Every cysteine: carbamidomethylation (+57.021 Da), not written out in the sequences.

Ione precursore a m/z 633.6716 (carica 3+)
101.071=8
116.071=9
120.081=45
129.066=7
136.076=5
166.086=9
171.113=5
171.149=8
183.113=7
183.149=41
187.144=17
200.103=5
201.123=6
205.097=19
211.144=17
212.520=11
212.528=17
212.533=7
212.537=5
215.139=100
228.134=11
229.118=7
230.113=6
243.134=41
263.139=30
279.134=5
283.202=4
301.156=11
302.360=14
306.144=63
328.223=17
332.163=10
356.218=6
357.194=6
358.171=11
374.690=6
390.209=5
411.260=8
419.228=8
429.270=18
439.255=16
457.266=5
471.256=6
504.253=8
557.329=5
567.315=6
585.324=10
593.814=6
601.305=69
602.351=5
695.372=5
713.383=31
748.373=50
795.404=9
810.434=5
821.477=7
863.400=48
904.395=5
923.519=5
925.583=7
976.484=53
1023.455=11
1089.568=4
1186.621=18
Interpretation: VE[+14.0157]ITGAQPILDFPNTGGR, fairly high
Mods: methylation on E2
Chemical formula: C84H135N23O27
Calculated mass: 1897.9898 Da
Intensity explained: 68%
Cleavages seen: 12 of 17
Residues the ladder does not order: V1-E2, G5-A6, T15-R18
Interpreted peaks: 390.209 -> y_4, 504.253 -> y_5, 601.305 -> y_6, 301.156 -> y_6^2+, 748.373 -> y_7, 374.690 -> y_7^2+, 863.400 -> y_8, 976.484 -> y_9, 1089.568 -> y_10, 1186.621 -> y_11, 593.814 -> y_11^2+, 243.134 -> b_2, 356.218 -> b_3, 457.266 -> b_4, 585.324 -> b_6, 713.383 -> b_7, 810.434 -> b_8, 923.519 -> b_9, 439.255 -> b_4-18, 567.315 -> b_6-18, 695.372 -> b_7-18, 215.139 -> a_2, 328.223 -> a_3, 429.270 -> a_4, 557.329 -> a_6, 129.066 -> internal GA, 183.149 -> internal PI-28, 200.103 -> internal AQ, 201.123 -> internal LD-28, 211.144 -> internal PI, 229.118 -> internal LD, 230.113 -> internal TGA, 358.171 -> internal TGAQ, 101.071 -> immonium Q, 120.081 -> immonium F

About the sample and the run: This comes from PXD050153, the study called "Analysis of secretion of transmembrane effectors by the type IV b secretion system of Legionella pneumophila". The sample comes from Legionella pneumophila. Protease used: trypsin. Peptides were fragmented with HCD and the spectra were recorded on Q Exactive.